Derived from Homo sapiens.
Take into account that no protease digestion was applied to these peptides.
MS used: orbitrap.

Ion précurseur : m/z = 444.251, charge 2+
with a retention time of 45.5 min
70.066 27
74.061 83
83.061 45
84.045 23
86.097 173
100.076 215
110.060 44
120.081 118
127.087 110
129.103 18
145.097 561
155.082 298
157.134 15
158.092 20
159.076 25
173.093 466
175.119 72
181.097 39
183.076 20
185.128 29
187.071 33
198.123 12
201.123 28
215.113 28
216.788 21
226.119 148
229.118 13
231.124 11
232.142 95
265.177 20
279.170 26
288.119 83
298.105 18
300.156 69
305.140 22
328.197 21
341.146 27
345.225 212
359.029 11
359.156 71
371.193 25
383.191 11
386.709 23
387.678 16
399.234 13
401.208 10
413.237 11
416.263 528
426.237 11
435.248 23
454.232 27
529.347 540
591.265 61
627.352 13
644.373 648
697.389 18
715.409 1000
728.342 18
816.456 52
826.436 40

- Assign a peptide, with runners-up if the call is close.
  1. ATADLALGR (confident, 99%)

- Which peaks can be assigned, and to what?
  Imm-T (74.061), Imm-L/I (86.097), a2+ (145.097), b2-H2O+ (155.082), int(LA-CO) (157.134), y1-NH3+ (158.092), int(AD-CO) (159.076), b2+ (173.093), y1+ (175.119), int(LA) (185.128), int(AD) (187.071), int(DL-CO) (201.123), y2-NH3+ (215.113), b3-H2O+ (226.119), int(DL) (229.118), y2+ (232.142), y5++ (265.177), int(TAD) (288.119), int(ADL) (300.156), y3-NH3+ (328.197), b4-H2O+ (341.146), y3+ (345.225), b4+ (359.156), int(ADLA) (371.193), y4-NH3+ (399.234), int(DLAL) (413.237), y4+ (416.263), precursor-H2O++ (435.248), b5-H2O+ (454.232), y5+ (529.347), y6-NH3+ (627.352), y6+ (644.373), y7+ (715.409), y8+ (816.456)

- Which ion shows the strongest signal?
  m/z: 715.409 | Ion: y7+ | Description: the last 7 residues (ADLALGR), charge 1+